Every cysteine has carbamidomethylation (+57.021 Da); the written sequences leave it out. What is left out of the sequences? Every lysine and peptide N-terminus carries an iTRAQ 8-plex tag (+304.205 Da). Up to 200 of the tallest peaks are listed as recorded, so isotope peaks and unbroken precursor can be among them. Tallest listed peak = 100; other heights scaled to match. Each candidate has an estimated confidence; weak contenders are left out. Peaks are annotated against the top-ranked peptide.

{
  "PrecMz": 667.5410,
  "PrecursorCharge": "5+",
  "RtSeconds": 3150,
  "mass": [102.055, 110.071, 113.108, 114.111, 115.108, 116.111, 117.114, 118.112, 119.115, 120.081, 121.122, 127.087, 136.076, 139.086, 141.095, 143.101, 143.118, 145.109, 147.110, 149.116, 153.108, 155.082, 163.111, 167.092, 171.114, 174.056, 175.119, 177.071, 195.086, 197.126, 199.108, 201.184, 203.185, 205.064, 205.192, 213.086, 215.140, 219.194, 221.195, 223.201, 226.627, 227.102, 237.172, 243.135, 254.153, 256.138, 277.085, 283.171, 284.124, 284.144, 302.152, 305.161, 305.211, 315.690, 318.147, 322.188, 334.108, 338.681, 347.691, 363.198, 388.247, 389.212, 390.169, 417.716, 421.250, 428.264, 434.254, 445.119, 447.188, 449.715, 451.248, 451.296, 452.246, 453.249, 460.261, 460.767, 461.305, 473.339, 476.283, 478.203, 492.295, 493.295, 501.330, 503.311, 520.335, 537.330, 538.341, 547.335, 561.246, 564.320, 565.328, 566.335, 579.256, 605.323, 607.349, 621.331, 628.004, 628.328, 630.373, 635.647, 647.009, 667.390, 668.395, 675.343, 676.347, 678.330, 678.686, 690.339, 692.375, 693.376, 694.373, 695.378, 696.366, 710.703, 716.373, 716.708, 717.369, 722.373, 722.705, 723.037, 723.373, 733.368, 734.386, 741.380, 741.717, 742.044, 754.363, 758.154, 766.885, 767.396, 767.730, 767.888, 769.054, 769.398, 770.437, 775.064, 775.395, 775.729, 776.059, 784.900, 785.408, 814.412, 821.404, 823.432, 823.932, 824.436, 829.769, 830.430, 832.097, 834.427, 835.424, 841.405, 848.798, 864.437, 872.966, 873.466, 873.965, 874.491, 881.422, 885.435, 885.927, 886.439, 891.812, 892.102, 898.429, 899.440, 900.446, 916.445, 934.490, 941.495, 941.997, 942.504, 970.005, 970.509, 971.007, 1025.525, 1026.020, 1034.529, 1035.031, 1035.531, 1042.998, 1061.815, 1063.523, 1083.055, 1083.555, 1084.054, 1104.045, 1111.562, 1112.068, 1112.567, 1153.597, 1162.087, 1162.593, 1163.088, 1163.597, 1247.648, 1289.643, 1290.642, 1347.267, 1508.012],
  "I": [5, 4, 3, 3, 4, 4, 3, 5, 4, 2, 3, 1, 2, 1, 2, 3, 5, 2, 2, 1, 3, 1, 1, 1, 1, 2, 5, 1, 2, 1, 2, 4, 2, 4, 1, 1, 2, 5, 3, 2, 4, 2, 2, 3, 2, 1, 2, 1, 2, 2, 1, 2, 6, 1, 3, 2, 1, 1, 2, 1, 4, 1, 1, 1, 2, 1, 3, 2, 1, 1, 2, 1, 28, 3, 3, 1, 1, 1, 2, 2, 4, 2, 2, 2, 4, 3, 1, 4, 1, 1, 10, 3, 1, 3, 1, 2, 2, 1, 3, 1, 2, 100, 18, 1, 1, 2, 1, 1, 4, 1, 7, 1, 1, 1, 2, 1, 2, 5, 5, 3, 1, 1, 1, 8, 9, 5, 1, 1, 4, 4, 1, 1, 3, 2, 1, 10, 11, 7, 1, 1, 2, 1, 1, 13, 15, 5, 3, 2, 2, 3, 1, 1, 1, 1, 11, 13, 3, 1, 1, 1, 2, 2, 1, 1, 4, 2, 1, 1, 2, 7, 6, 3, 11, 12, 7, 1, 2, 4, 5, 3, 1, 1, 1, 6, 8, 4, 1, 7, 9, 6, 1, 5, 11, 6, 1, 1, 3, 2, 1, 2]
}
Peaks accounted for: b1 at 452.25; y14++ M+1 at 823.93; y14++ at 823.43; y15++ M+1 at 873.47; y17++ M+1 at 970.51; y15++ at 872.97; y17++ at 970.01; y21++ M+1 at 1162.59; y21+++ M+1 at 775.40; y21+++ at 775.06; b2 at 565.33; y20++ M+1 at 1112.07; y20+++ M+1 at 741.72; y19++ M+1 at 1083.56; y20+++ at 741.38; b3 at 694.37; y20++ at 1111.56; y17++ M+2 at 971.01; y16++ at 941.50; y21+++ M+2 at 775.73; y19++ at 1083.06; y21++ M+2 at 1163.09; y16++ M+1 at 942.00; tag ion at 305.21; y20++ M+2 at 1112.57; y18++ M+1 at 1035.03; y19+++ at 722.37; y19+++ M+1 at 722.71; y1 at 175.12; reporter at 118.11; immonium E at 102.06; y21++ at 1162.09; GI-CO internal at 143.12; y14++ M+2 at 824.44; y20+++ M+2 at 742.04; y4 at 492.30; y18++ at 1034.53; y6 at 692.38; b5 at 898.43; reporter at 115.11; M(ox)G internal at 205.06; y19++ M+2 at 1084.05; immonium H at 110.07; y13++ at 766.89; y13++ M+1 at 767.40; reporter at 119.12; reporter at 116.11; y16++ M+2 at 942.50; y11 at 1289.64; reporter at 114.11; reporter at 117.11; M(ox)GI internal at 318.15; y15++ M+2 at 873.97; reporter at 121.12; y19+++ M+2 at 723.04; a2 at 537.33; b1 M+1 at 453.25; b5-CH4SO at 834.43; LE internal at 243.14; b3-CH4SO at 630.37; b2 M+1 at 566.34; reporter at 113.11; y18++ M+2 at 1035.53; b5 M+1 at 899.44; y5 at 621.33; y2-NH3 at 305.16; y11 M+1 at 1290.64; PE internal at 227.10; y18-NH3++ at 1026.02; y8 at 934.49; GH internal at 195.09; EM(ox) internal at 277.09; b2-CH4SO at 501.33; IT internal at 215.14; y17+++ at 647.01; y16+++ at 628.00; GPE internal at 284.12; y4 M+1 at 493.30; y3 at 421.25; PE-CO internal at 199.11; y2 at 322.19; y19+++ M+3 at 723.37; b5-CH4SO M+1 at 835.42; y6 M+1 at 693.38; GP-CO internal at 127.09; GP internal at 155.08; GI internal at 171.11; b4 at 841.41; M(ox)G-CO internal at 177.07; LEM(ox) internal at 390.17; y13++ M+2 at 767.89; a2 M+1 at 538.34; y21++ M+3 at 1163.60; b3 M+1 at 695.38; y18-H2O++ at 1025.53; y6-NH3 at 675.34; y7 at 821.40; y16+++ M+1 at 628.33; y21+++ M+3 at 776.06; EM(ox)G internal at 334.11; IT-H2O internal at 197.13; LEM(ox)G internal at 447.19; b5 M+2 at 900.45; GH-CO internal at 167.09
Peptide matches:
* M(ox)LEM(ox)GITGPEGHVLSRPEELEAEAVFR [confident]
PTMs: oxidation on M1 and oxidation on M4 | Molecular formula: C137[13C]7H233N38[15N]O47S2 | Backbone bonds with an ion: 23 of 26 | Measured neutral mass: 3332.669 Da | Order not fixed by the main ion series: S15-R16, P17-E19

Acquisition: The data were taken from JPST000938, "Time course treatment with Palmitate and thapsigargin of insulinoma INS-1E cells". In terms of species, the sample is from Rattus rattus. Conditions of this sample: material: INS-1E insulinoma cells; strain: INS-1E. The protease here was trypsin. Which instrument and fragmentation? LTQ Orbitrap Velos and HCD.